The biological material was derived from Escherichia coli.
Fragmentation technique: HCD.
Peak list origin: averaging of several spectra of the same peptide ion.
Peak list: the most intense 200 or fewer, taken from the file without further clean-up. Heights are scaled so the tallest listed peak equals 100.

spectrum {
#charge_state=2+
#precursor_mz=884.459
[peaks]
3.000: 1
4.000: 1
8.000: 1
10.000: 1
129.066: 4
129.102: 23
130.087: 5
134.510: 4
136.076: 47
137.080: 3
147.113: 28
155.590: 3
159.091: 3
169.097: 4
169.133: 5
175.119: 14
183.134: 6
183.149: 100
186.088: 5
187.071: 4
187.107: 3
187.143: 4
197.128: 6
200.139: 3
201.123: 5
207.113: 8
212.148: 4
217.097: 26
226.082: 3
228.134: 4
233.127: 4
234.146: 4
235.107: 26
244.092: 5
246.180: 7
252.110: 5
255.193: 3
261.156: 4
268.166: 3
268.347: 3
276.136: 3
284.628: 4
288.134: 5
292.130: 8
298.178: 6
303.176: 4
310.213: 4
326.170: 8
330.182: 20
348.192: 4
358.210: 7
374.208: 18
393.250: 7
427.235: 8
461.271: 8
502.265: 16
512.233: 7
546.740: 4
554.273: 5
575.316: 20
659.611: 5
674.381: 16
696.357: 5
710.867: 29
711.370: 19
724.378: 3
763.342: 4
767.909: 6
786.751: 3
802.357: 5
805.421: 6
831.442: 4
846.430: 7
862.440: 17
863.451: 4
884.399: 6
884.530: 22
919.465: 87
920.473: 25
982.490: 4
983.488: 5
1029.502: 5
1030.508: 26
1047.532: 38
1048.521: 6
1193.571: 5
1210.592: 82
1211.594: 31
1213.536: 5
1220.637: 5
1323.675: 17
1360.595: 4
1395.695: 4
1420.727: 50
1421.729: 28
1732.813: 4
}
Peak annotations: 919.465 (y9); 1210.592 (y11); 1420.727 (y13); 136.076 (Y immonium); 1047.532 (y10); 1211.594 (y11 13C); 710.867 (y13^2+); 1421.729 (y13 13C); 147.113 (y1); 235.107 (b2); 217.097 (b2-H2O); 1030.508 (y10-NH3); 920.473 (y9 13C); 129.102 (y1-H2O); 575.316 (y5); 330.182 (b3-H2O); 711.370 (y13^2+ 13C); 374.208 (int PIY); 862.440 (y8); 1323.675 (y12); 502.265 (int PIYQ); 674.381 (y6); 427.235 (b4-H2O); 292.130 (int YQ); 207.113 (a2); 461.271 (y4); 246.180 (y2); 805.421 (y7); 1048.521 (y10 13C); 298.178 (int SLP); 130.087 (y1-NH3); 186.088 (int QG); 288.134 (int GMV); 201.123 (int SL); 1029.502 (y10-H2O); 228.134 (int QV); 831.442 (b7-H2O); 863.451 (y8 13C); 348.192 (b3); 137.080 (Y immonium 13C); 200.139 (int QV-CO)
Assignment: FSLPIYQGGMVNSQVK
Estimated confidence: almost certain
PTMs: none | Elemental formula: C80H126N20O23S | Calculated monoisotopic mass: 1766.9025 Da | Matched intensity: 69% | From protein: Outer membrane protein TolC (tolC, P02930) | Order not shown by the fragments: F1-S2, S13-Q14